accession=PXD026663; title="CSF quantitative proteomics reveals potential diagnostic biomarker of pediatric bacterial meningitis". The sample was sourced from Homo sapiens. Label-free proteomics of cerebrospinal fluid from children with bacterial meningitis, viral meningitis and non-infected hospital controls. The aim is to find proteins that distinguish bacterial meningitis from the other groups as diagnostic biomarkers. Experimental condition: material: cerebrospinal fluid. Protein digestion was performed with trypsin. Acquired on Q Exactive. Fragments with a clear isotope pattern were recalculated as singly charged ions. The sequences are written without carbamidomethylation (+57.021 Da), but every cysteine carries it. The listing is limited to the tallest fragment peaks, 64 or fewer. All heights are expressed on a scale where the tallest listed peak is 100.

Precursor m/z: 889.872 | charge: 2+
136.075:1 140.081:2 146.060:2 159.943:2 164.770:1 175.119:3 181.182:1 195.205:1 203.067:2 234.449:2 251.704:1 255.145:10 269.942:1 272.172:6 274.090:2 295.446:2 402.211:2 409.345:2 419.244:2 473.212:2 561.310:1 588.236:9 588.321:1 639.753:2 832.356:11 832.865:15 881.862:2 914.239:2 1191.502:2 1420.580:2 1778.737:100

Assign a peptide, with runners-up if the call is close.
DSRNDYCCFAAFPR (0.99)

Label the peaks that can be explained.
parent (1778.737), y(13)++ isotope (832.865), y(13)++ (832.356), y(2)-NH3 (255.145), b(5) (588.236), y(2) (272.172), y(1) (175.119), y(9) (1191.502), y(3) (419.244), b(4) (473.212), y(3)-NH3 (402.211), y(11) (1420.580), b(2) (203.067), y(5) (561.310), imm Y (136.075)